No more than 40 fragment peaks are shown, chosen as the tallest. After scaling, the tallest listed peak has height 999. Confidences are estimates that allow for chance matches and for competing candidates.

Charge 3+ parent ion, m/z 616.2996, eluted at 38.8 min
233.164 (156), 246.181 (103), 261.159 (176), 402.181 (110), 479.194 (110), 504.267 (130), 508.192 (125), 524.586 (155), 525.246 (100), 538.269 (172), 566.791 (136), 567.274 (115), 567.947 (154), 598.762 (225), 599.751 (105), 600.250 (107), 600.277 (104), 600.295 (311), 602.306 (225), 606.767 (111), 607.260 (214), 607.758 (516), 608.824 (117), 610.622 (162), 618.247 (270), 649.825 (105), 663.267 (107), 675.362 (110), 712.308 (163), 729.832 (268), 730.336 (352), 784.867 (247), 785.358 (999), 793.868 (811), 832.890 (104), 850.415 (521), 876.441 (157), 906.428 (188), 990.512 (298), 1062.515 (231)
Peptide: FLQC[Carbamidomethyl]VHWDKEEEVK [firm]
Modified residues: carbamidomethylation on C4; Chemical formula: C83H123N21O25S; Monoisotopic mass: 1845.8720 Da; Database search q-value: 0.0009; Observed mass: 1845.877 Da
Fragment matches: y_12-NH3^2+ 785.36; y_12^2+ 793.87; y_13^2+ 850.42; y_11^2+ 13C 730.34; y_9^2+ 600.30; y_11^2+ 729.83; y_12-H2O^2+ 784.87; y_8 1062.52; b_2 261.16; parent-NH3^3+ 610.62; y_7 876.44; a_2 233.16; y_4 504.27; y_13^3+ 567.27; internal LQC[Carbamidomethyl] 402.18; y_10^2+ 649.83; y_2 246.18

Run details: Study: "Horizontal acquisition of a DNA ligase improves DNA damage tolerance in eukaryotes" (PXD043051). The sample under study is from Adineta vaga. Sample conditions: material: whole animal soluble protein extract. Protein digestion was performed with trypsin. Acquisition was done on timsTOF Pro.